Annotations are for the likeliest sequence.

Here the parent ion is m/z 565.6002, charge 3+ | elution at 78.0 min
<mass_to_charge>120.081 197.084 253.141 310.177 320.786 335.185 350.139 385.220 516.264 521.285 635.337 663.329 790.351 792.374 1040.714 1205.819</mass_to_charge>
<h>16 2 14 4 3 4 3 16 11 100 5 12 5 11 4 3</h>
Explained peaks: imm. F 120.081, y2 310.177, int DSF 350.139, b3 385.220, b4 516.264, a5 635.337, b5 663.329, y6 790.351, b6 792.374
ID: RLDMFELDSFMYK 99%
Share of listed intensity explained: 39%; Bond coverage: 6 of 12; Observed mass: 1693.779 Da; Stretches of unproven order: R1-D3, D8-M11, Y12-K13

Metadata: In terms of species, the sample is from Bombyx mori. About 1 mg of cocoon dissolved in 9 M lithium thiocyanate, trypsin digestion, peptides lyophilised and resuspended in 0.1% formic acid; EASY-nLC 1000 with EASY-Spray column, Q Exactive data-dependent top 20 MS/MS. Digestion of the proteins employed trypsin. The peptide ions were fragmented by HCD; the mass spectrometer was Q Exactive.